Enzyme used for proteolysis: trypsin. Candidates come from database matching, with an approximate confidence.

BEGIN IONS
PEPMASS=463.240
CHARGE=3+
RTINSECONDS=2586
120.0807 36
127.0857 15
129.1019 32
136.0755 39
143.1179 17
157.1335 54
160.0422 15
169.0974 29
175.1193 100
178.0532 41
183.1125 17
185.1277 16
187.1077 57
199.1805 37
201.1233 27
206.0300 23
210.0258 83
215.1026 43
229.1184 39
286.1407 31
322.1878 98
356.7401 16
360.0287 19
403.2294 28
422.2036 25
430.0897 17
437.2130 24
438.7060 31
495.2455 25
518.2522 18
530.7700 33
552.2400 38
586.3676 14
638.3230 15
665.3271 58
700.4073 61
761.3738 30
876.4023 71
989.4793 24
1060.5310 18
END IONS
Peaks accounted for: {"175.1193": "y1", "403.2294": "y3", "518.2522": "y4", "761.3738": "y6", "876.4023": "y7", "438.7060": "y7^2+", "989.4793": "y8", "495.2455": "y8^2+", "1060.5310": "y9", "530.7700": "y9^2+", "229.1184": "b2", "201.1233": "a2", "286.1407": "int. DVA"}
Best candidate: IDVAIDDKDLDR
Probability: 99%
PTMs: none
Formula: C58H98N16O23
Calculated monoisotopic mass: 1386.6991 Da
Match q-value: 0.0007
Neutral mass: 1386.698 Da
Order taken from the database: I1-D2, D7-K8, L10-D11